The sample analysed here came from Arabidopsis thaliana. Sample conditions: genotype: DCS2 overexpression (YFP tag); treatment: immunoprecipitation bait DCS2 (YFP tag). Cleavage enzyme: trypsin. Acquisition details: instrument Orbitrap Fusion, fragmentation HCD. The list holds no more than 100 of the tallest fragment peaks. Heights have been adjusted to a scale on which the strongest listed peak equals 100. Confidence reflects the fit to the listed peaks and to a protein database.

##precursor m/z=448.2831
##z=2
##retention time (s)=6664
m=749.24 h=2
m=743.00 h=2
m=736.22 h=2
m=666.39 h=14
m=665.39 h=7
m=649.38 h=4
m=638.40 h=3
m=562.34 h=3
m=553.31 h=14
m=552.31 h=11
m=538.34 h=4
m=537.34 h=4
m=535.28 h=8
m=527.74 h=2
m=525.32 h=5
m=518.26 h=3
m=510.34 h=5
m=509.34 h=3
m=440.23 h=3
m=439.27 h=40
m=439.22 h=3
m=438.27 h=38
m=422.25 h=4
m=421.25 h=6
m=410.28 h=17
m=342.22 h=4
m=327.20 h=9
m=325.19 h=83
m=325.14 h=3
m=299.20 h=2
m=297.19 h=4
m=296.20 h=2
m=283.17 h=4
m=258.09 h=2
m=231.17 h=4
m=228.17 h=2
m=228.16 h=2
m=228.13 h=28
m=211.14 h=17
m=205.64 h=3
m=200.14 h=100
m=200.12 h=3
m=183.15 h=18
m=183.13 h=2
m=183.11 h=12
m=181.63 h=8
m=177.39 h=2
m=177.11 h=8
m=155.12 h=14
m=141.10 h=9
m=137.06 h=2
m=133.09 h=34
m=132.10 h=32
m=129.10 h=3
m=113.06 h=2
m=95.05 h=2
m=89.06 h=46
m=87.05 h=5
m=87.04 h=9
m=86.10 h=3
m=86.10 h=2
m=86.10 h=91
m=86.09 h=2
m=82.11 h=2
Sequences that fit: {"NIPINLVL": 0.95}
PTMs: none; Monoisotopic mass: 894.5539 Da; Error: -2.5 ppm; Bonds covered: 6 of 7; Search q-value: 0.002; Precursor neutral mass: 894.552 Da
Interpreted peaks: 200.14 a2, 86.10 imm(L/I), 325.19 b3, 438.27 b4, 132.10 y1, 228.13 b2, 183.15 int. IP-CO, 211.14 int. IP, 410.28 a4, 552.31 b5, 327.20 int. NLV, 535.28 b5-NH3, 665.39 b6, 87.05 a1, 231.17 y2, 537.34 int. PINLV, 297.19 a3